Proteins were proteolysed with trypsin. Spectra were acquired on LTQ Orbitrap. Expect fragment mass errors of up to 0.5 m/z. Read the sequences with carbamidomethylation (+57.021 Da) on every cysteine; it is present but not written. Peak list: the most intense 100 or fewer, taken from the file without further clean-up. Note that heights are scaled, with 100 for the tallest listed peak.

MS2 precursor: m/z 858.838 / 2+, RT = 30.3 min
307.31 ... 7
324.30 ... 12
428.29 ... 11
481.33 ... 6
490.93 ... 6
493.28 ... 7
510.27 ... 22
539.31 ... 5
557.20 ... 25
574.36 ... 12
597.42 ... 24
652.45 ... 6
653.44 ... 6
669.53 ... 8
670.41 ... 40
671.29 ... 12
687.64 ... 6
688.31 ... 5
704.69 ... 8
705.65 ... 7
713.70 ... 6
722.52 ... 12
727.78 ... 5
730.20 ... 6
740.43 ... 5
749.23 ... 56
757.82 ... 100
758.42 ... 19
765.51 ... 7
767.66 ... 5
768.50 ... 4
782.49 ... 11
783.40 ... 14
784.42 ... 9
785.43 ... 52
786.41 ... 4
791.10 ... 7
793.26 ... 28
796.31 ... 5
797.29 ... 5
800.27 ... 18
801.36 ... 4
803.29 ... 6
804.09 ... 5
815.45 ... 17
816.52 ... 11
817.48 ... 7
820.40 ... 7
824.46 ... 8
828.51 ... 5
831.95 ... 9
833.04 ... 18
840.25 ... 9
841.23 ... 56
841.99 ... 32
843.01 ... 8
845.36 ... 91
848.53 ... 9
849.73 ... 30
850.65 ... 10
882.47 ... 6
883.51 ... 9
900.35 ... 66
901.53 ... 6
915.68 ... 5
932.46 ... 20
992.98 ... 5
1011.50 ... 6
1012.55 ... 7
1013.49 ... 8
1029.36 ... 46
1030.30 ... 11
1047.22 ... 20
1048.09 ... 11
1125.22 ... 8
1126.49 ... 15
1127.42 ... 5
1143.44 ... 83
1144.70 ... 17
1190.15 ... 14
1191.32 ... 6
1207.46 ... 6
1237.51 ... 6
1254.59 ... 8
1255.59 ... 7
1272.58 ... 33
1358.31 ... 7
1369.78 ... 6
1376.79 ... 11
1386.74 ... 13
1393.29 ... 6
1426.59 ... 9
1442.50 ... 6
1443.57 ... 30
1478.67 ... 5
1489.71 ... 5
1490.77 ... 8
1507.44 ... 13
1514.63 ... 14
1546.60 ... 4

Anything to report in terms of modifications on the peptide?
Yes. What should be reported: a heavy SILAC label on K15.

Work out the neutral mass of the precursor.
A neutral mass of 1715.661 Da follows from (m/z − 1.00728) × 2.

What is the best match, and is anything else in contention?
MAAGNENEDDCWNGK[Label:13C(6)]
Confidence in the match: 99%

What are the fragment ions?
757.82: y13²⁺, 1143.44: y9, 900.35: y7, 785.43: y6, 1029.36: y8, 670.41: y5, 1272.58: y10, 1443.57: y12, 849.73: precursor-H2O²⁺, 793.26: y14²⁺, 557.20: b6-NH3, 510.27: y4, 932.46: b9, 1047.22: b10, 800.27: b8-NH3, 1126.49: y9-NH3, 1514.63: y13, 1386.74: y11, 1507.44: b13, 324.30: y3, 722.52: y12²⁺, 574.36: b6, 428.29: b5-NH3, 1048.09: b10 iso1, 1426.59: y12-NH3, 1254.59: y10-H2O, 493.28: y4-NH3, 307.31: y3-NH3, 1393.29: b12, 1207.46: b11, 901.53: y7 iso1, 1011.50: y8-H2O, 882.47: y7-H2O, 688.31: b7, 1127.42: y9-NH3 iso1, 801.36: b8-NH3 iso1, 1546.60: b14-H2O, 786.41: y6 iso1

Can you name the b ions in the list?
b6, b7, b9, b10, b11, b12 and b13.

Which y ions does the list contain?
y3, y4, y5, y6, y7, y8, y9, y10, y11, y12, y13 and y14.

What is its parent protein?
Glypican-4 (Gpc4, P51655), residues 413 to 427.